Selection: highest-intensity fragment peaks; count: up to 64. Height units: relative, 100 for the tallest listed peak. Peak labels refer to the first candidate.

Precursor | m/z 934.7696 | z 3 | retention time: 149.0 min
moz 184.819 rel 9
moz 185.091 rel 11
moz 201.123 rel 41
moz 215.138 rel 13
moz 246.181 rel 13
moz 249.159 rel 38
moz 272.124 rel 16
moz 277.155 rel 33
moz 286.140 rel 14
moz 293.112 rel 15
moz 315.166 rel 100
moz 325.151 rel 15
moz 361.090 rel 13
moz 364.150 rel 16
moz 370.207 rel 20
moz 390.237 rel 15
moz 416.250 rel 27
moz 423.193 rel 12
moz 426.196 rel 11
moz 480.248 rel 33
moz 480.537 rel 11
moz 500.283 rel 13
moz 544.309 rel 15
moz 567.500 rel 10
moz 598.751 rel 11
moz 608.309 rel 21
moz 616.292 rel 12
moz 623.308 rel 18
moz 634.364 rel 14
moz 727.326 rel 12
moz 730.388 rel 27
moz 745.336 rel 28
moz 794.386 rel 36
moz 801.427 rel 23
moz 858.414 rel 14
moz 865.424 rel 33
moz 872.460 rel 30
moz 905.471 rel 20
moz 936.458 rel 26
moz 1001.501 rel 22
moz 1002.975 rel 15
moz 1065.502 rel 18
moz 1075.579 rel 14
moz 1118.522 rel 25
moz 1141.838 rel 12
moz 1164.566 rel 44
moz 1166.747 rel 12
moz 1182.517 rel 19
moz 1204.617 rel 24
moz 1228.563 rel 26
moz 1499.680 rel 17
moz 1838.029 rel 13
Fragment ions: b2 (201.123); y2 (246.181); internal PSS (272.124); internal IGD (286.140); b3 (315.166); internal YEA (364.150); y4-CH4SO (416.250); y4 (480.248); y5-CH4SO (544.309); y5 (608.309); y6-CH4SO (730.388); y6 (794.386); y7-CH4SO (801.427); y7 (865.424); y8-CH4SO (872.460); y8 (936.458); y9-CH4SO (1001.501); y9 (1065.502); y10-CH4SO (1164.566); y10 (1228.563); y13 (1499.680)
Rank 1: TVNMPSSATTAEIGDVYEAAWQSM[+15.9949]VK
Probability correct: 0.90
Precursor error: -0.7 ppm | Intensity explained: 54% | Cleavages seen: 11 of 25 | Species: Chlorobaculum tepidum | Precursor neutral mass: 2801.287 Da | Residues whose order the peaks leave open: T1-V2, M4-I13, G14-V16, S23-M24, V25-K26

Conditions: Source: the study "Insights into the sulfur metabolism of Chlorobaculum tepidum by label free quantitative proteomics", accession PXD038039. Sample species: Chlorobaculum tepidum TLS. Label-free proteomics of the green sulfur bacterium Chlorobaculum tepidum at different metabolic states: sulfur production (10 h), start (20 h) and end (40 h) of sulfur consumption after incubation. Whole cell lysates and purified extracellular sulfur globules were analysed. Digest: trypsin. How were the ions fragmented? By HCD.